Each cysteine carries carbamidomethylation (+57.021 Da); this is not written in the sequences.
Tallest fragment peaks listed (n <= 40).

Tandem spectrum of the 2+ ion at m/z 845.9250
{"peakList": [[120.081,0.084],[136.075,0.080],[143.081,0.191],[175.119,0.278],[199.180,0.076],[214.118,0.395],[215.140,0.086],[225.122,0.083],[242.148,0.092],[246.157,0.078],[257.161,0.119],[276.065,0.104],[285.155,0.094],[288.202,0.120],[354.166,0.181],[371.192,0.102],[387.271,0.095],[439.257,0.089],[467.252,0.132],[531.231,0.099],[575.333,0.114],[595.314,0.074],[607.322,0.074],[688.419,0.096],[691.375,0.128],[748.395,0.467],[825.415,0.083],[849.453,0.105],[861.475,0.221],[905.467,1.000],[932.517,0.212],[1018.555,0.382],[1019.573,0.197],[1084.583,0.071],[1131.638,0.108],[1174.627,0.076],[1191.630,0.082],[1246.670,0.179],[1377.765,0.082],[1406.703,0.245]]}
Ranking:
- AAAACDLLGCLGMVIR - 0.99
Theoretical neutral mass: 1689.8365 Da; Matched intensity: 57%; Cleavages seen: 12 of 15; Stretches of unproven order: G9-C10, G12-M13
Matched peaks:
| m/z | ion |
|---|---|
| 143.081 | b2 |
| 175.119 | y1 |
| 214.118 | b3 |
| 257.161 | a4 |
| 276.065 | int CD |
| 285.155 | b4 |
| 288.202 | y2 |
| 387.271 | y3 |
| 575.333 | y5 |
| 688.419 | y6 |
| 905.467 | y8 |
| 1018.555 | y9 |
| 1019.573 | y9 13C |
| 1131.638 | y10 |
| 1246.670 | y11 |
| 1406.703 | y12 |

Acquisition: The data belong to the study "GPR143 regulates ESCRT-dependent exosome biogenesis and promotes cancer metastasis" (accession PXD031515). This sample is of Homo sapiens origin. The mass spectrometer was Q Exactive.